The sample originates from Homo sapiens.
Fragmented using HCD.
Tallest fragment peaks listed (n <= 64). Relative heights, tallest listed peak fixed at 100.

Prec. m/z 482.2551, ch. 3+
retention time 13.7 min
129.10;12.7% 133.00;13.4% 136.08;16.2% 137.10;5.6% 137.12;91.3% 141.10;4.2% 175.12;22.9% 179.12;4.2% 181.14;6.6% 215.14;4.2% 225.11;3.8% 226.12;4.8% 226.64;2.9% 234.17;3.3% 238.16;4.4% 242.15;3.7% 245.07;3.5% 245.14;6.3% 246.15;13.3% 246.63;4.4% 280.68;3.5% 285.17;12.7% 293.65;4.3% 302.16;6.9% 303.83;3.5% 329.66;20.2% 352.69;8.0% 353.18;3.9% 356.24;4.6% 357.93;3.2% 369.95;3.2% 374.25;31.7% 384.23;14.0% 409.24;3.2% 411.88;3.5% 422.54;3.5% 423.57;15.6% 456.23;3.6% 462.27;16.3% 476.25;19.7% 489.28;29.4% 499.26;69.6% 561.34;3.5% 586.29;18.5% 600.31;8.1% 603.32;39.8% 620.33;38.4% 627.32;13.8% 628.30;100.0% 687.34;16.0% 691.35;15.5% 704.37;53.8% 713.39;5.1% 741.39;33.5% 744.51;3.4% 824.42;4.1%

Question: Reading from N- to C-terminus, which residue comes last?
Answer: Arginine, i.e. R.

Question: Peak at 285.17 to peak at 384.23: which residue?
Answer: The spacing of 99.06 matches valine (V), whose residue mass is 99.07.

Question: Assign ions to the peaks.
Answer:
628.30 b5
499.26 b4
704.37 y6
603.32 y5
741.39 b6
374.25 y3
489.28 y4
175.12 y1
476.25 parent-H2O+++
586.29 y5-NH3
687.34 y6-NH3
384.23 b3
246.15 y2
285.17 b2
600.31 b10++
352.69 y6++
302.16 y5++
245.14 y4++
713.39 a6
356.24 a3
293.65 y5-NH3++
179.12 y3-NH3++
215.14 internal LT
824.42 b7-H2O
245.07 internal DQ[Deamidated]

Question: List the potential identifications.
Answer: {"RQVDQ[Deamidated]LTNDKAR": "99%"}

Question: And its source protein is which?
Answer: Vimentin (VIM, P08670), residues 159 to 170.

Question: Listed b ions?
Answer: b2, b3, b4, b5, b6 and b10.

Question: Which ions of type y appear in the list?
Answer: y1, y2, y3, y4, y5 and y6.

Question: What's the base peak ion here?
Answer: The signal at m/z 628.30 corresponds to b5, namely the first 5 residues (RQVDQ), charge 1+.